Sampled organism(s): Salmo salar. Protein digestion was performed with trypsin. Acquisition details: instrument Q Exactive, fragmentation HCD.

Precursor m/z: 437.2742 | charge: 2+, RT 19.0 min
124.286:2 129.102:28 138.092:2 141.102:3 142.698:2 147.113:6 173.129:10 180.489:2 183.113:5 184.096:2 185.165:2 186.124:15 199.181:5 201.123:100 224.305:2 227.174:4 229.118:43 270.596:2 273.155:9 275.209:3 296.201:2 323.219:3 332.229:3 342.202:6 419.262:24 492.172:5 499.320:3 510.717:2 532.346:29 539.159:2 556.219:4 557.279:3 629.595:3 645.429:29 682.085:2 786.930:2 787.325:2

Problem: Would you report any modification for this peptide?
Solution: Nope.

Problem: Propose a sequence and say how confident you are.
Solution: DLLLSGKK
Estimated confidence: 0.99

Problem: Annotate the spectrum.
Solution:
129.102	y1-H2O
147.113	y1
186.124	internal-GK
199.181	internal-LL-CO
201.123	a2
227.174	internal-LL
229.118	b2
273.155	internal-SGK
275.209	y2
323.219	y6++
332.229	y3
342.202	b3
419.262	y4
532.346	y5
645.429	y6

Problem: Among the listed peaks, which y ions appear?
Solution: y1, y2, y3, y4, y5 and y6.

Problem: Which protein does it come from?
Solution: Albumin 1 (alb1, P21848), residues 543 to 550 (other genes whose proteins hold it: 2).